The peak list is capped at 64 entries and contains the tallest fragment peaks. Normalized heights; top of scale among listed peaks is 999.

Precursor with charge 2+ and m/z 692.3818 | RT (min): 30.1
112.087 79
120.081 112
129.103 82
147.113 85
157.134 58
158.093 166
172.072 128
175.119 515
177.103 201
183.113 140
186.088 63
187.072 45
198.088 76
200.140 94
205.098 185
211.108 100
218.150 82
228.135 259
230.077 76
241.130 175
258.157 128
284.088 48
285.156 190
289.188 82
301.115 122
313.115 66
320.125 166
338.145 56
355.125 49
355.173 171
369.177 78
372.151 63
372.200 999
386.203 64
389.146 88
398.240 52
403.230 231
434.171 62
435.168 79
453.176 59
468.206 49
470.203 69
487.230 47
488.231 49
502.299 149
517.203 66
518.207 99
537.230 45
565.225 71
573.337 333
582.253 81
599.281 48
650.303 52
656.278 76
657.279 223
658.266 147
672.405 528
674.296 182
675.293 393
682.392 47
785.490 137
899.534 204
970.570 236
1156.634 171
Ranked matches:
#1 INGEANIVAVNAAK - 0.99
Modifications: none; Precursor error: -2.0 ppm; Share of listed intensity explained: 38%; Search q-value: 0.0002; Observed mass: 1382.749 Da
Peak labels:
- 129.10: y1-H2O+
- 147.11: y1+
- 200.14: a2+
- 211.11: b2-NH3+
- 218.15: y2+
- 228.14: b2+
- 285.16: b3+
- 289.19: y3+
- 301.12: int NGE
- 372.15: int NGEA
- 386.20: y4-NH3+
- 398.24: int ANIV
- 403.23: y4+
- 468.21: b5-NH3+
- 502.30: y5+
- 573.34: y6+
- 582.25: b6-NH3+
- 599.28: b6+
- 672.41: y7+
- 785.49: y8+
- 899.53: y9+
- 970.57: y10+
- 1156.63: y12+

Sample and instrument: Digestion: trypsin. Fragmented using HCD.